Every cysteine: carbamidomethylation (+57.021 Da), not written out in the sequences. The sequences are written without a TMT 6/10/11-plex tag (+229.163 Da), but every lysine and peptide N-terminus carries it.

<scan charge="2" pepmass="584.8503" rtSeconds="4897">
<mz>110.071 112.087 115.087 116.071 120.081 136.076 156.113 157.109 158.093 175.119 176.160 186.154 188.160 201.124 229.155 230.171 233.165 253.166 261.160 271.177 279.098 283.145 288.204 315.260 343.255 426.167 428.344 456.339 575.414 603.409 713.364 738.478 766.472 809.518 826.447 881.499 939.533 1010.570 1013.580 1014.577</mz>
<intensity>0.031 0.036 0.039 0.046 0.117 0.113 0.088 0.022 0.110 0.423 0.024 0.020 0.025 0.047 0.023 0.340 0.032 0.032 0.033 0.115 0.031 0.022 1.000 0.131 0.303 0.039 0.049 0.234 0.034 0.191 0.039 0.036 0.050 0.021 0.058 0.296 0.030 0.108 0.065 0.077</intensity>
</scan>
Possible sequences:
1. LIFYDLR 95%
Modified residues: only the fixed ones | Backbone bonds with an ion: 6 of 6 | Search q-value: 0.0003 | Residues the ladder does not order: none
What each peak is: 288.204 y(2) | 175.119 y(1) | 230.171 cleaved tag | 343.255 b(1) | 881.499 b(5) | 456.339 b(2) | 603.409 b(3) | 315.260 a(1) | 120.081 Imm-F | 271.177 y(2)-NH3 | 136.076 Imm-Y | 158.093 y(1)-NH3 | 826.447 y(6) | 766.472 b(4) | 428.344 a(2) | 426.167 int. FYD | 713.364 y(5) | 738.478 a(4) | 112.087 Imm-R-NH3 | 575.414 a(3) | 261.160 int. IF | 233.165 int. IF-CO | 279.098 int. YD | 157.109 y(1)-H2O

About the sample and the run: The sample material stems from Drosophila melanogaster. Sample conditions: extract: iPOND streptavidin pull-down of EdU-labelled nascent chromatin; multiplexed conditions: EdU pulse and thymidine chase replicates. The sample was digested using trypsin. Fragmentation type: HCD.